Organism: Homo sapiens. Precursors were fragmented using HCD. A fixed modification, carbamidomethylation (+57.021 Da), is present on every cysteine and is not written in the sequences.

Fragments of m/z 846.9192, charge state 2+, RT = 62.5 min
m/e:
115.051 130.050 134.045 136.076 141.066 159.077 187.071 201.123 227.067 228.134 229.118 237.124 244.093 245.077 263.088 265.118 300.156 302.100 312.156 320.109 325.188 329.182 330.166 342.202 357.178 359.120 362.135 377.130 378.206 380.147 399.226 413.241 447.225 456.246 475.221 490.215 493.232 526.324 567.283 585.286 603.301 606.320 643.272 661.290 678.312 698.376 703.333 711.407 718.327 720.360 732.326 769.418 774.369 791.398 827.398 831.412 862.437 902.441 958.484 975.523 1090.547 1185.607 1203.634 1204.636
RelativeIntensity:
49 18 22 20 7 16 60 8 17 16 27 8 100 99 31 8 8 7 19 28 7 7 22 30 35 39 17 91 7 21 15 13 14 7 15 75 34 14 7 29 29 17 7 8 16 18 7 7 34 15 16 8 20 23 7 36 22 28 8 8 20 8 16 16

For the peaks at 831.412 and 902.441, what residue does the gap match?
The separation is 71.029, consistent with alanine (A) at residue mass 71.037.

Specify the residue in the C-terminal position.
D, that is, aspartate.

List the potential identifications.
IDTYLNAALDLLGGED
Estimated probability: 0.99

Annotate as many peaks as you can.
115.051 int GG, 134.045 y1, 136.076 immonium Y, 159.077 int GE-CO, 187.071 int GE, 201.123 a2, 228.134 int LN, 229.118 b2, 237.124 int TY-CO, 244.093 int GGE, 245.077 y2-H2O, 263.088 y2, 265.118 int TY, 300.156 int ALD, 302.100 y3-H2O, 312.156 b3-H2O, 320.109 y3, 330.166 b3, 342.202 int LDL, 357.178 int LGGE, 359.120 y4-H2O, 362.135 int DTY-H2O, 377.130 y4, 378.206 int TYL, 380.147 int DTY, 399.226 int DLLG, 413.241 int ALDL, 475.221 b4-H2O, 490.215 y5, 493.232 b4, 585.286 y6-H2O, 603.301 y6, 606.320 b5, 703.333 b6-NH3, 718.327 y7, 720.360 b6, 774.369 b7-NH3, 791.398 b7, 831.412 y8, 862.437 b8, 902.441 y9, 958.484 b9-NH3, 975.523 b9, 1090.547 b10, 1185.607 b11-H2O, 1203.634 b11, 1204.636 b11 isotope

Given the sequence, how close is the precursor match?
A theoretical m/z of 846.9200 puts the error at -0.9 ppm.

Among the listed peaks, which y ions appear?
y1, y2, y3, y4, y5, y6, y7, y8 and y9.